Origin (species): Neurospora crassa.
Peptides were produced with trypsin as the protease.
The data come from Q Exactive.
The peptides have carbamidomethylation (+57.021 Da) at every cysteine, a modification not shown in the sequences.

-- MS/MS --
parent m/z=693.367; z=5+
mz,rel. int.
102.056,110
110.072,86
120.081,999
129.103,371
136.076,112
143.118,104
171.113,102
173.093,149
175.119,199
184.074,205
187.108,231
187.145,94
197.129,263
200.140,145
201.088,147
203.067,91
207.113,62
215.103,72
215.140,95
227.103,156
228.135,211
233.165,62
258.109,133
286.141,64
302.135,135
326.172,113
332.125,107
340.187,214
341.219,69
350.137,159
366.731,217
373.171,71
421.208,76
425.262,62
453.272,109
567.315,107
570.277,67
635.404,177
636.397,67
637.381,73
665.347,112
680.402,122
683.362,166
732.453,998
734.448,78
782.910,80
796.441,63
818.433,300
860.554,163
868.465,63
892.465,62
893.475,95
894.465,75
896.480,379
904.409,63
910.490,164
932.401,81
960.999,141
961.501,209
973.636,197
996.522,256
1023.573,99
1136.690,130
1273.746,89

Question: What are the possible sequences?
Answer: LTEPEILNIFSDVAEGVACMHYLKPPLLHR
Reliability: confident

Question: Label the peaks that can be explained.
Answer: 120.081 imm F | 732.453 y6+ | 896.480 y15++ | 818.433 y13++ | 197.129 b2-H2O+ | 996.522 y17++ | 187.108 internal DV-CO | 366.731 y6++ | 340.187 internal PEI | 228.135 internal LN | 961.501 y16++ iso1 | 175.119 y1+ | 973.636 y8+ | 635.404 y5+ | 683.362 b6+ | 910.490 b8+ | 860.554 y7+ | 350.137 internal FSD | 227.103 internal EP | 173.093 internal AE-CO | 201.088 internal AE | 200.140 internal LN-CO | 960.999 y16++ | 302.135 internal SDV | 258.109 internal AEG | 1136.690 y9+ | 680.402 internal PEILNI | 326.172 b3-H2O+ | 665.347 b6-H2O+ | 136.076 imm Y | 102.056 imm E | 453.272 internal PEIL | 332.125 internal FSD-H2O | 567.315 internal PEILN | 143.118 internal VA-CO | 171.113 internal VA | 1023.573 b9+ | 893.475 b8-NH3+ | 215.140 b2+ | 187.145 a2+ | 203.067 internal SD | 1273.746 y10+ | 110.072 imm H | 782.910 y12++ | 637.381 y10++ | 215.103 internal DV | 373.171 internal SDVA | 341.219 internal ILN | 570.277 b5+ | 286.141 internal DVA | 796.441 b7+ | 425.262 y3+ | 892.465 b8-H2O+

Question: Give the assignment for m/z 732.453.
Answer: It is y6+ at m/z 732.453: the last 6 residues (PPLLHR), charge 1+.